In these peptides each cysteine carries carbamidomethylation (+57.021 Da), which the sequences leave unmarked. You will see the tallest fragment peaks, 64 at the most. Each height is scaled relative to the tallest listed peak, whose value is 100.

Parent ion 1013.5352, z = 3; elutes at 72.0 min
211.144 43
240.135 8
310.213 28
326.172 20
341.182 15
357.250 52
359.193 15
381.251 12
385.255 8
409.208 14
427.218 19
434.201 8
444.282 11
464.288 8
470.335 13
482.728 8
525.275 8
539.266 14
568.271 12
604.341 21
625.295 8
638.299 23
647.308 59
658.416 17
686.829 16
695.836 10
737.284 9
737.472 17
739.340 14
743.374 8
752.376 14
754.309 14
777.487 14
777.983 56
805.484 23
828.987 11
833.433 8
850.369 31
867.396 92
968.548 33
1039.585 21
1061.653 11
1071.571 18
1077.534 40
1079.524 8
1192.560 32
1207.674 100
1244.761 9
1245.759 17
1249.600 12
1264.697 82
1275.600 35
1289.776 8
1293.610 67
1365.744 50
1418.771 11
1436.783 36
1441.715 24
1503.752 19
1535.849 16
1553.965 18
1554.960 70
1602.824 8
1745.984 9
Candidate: IPDNQGNQPIDTPIVATGPAAYFSTLPIK
Assignment confidence: fairly high
Also possible: PIDNQGNQPIDTPIVATGPAAYFSTLPIK - very low
These differ by one swap of neighbours.
Calculated monoisotopic mass: 3037.5761 Da
Intensity explained: 63%
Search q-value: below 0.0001
Protein's organism: Photorhabdus laumondii
Order taken from the database: I1-P2, N4-Q5, P9-I10, P13-I14, P19-A20, S24-T25, P27-K29
Fragment annotation for the first candidate: y3+ 357.250, y4+ 470.335, y6+ 658.416, y7+ 805.484, y8+ 968.548, y9+ 1039.585, y11+ 1207.674, y11++ 604.341, y12+ 1264.697, y13+ 1365.744, y14+ 1436.783, y15+ 1535.849, y17+ 1745.984, b2+ 211.144, b3+ 326.172, b5+ 568.271, b6+ 625.295, b7+ 739.340, b8+ 867.396, b10+ 1077.534, b11+ 1192.560, b12+ 1293.610, b14+ 1503.752, b15+ 1602.824, y14-H2O+ 1418.771, b8-NH3+ 850.369, b12-H2O+ 1275.600, internal-PAA 240.135, internal-PIV 310.213, internal-PIVA 381.251, internal-PIDT 427.218

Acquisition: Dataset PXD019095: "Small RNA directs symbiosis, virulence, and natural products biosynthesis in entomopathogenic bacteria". The sample comes from Photorhabdus laumondii. Protein digestion was performed with trypsin. Mass spectrometer: Q Exactive.